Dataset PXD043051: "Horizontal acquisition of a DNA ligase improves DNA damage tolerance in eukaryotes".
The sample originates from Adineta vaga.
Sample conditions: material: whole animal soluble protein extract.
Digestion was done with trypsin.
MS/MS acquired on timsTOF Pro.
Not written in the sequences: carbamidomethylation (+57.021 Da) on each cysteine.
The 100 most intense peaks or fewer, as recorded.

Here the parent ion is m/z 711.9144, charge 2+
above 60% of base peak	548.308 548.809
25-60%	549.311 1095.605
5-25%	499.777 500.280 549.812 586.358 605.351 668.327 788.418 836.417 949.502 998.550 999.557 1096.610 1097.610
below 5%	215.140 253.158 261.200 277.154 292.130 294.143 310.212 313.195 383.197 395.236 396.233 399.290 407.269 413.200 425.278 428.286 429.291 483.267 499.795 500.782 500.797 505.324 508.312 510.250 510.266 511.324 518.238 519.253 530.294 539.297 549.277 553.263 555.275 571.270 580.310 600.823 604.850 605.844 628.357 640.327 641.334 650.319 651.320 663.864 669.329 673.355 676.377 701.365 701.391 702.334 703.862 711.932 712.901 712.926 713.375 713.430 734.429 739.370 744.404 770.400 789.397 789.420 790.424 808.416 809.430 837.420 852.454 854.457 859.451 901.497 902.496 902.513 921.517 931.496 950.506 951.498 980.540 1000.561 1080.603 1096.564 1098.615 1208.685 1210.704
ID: LTLPPLSDGTPAIK
Probability correct: 0.99
Modifications: none
Formula: C65H111N15O20
Theoretical neutral mass: 1421.8130 Da
Matched intensity: 78%
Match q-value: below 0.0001
Precursor neutral mass: 1421.814 Da
Order not shown by the fragments: L1-T2, G9-T10, P11-K14
Fragment annotation:
y4	428.286
y6	586.358
y7	701.391
y8	788.418
y9	901.497
y10	998.550
y10^2+	499.777
y11	1095.605
y11^2+	548.308
y12	1208.685
y12^2+	604.850
b2	215.140
b4	425.278
y5-H2O	511.324
y8-H2O	770.400
y10-H2O	980.540
y11-H2O^2+	539.297
b3-H2O	310.212
b4-H2O	407.269
internal-PLSDGT	571.270
y4 iso1	429.291
y10^2+ iso1	500.280
y10^2+ iso2	500.782
y11^2+ iso1	548.809
y11^2+ iso2	549.311
y11^2+ iso3	549.812
y8 iso1	789.420
y8 iso2	790.424
y9 iso1	902.496
y10 iso1	999.557
y10 iso2	1000.561
y11 iso1	1096.610
y11 iso2	1097.610
y11 iso3	1098.615